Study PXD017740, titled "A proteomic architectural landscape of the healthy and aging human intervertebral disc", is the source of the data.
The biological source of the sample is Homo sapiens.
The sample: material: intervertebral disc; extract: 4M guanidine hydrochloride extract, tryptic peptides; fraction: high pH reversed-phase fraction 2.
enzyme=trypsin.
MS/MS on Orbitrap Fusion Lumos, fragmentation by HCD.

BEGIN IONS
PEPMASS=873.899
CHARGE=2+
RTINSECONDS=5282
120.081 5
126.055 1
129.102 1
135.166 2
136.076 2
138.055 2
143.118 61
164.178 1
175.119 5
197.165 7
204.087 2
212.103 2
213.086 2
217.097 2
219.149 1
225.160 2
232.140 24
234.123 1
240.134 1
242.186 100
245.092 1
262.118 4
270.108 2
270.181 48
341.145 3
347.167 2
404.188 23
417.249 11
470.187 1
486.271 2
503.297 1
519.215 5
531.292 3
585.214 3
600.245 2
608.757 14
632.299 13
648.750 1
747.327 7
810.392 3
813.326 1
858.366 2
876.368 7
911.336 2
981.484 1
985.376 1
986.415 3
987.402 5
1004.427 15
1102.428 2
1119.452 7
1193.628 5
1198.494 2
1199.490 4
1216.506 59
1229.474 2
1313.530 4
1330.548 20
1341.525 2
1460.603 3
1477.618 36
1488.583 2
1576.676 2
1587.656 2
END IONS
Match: [Carbamidomethyl]-LVFNPDQEDLDGDGR
Posterior probability: 0.80
Next best: none
Precursor neutral mass: 1745.783 Da
Fragment assignments: y1 at 175.119 | y2 at 232.140 | y3 at 347.167 | y4 at 404.188 | y5 at 519.215 | y6 at 632.299 | y7 at 747.327 | y8 at 876.368 | y9 at 1004.427 | y10 at 1119.452 | y11 at 1216.506 | y11(2+) at 608.757 | y12 at 1330.548 | y13 at 1477.618 | y14 at 1576.676 | b2 at 270.181 | b3 at 417.249 | b4 at 531.292 | y8-H2O at 858.366 | y9-H2O at 986.415 | y9-NH3 at 987.402 | y10-NH3 at 1102.428 | y11-H2O at 1198.494 | y11-NH3 at 1199.490 | y11-NH3(2+) at 600.245 | y12-NH3 at 1313.530 | y13-NH3 at 1460.603 | a1 at 143.118 | a2 at 242.186 | a4 at 503.297 | internal NP at 212.103 | internal PD at 213.086 | internal FN-CO at 234.123 | internal FN at 262.118 | internal PDQ at 341.145 | internal PDQE at 470.187 | internal PDQED at 585.214 | Imm-F at 120.081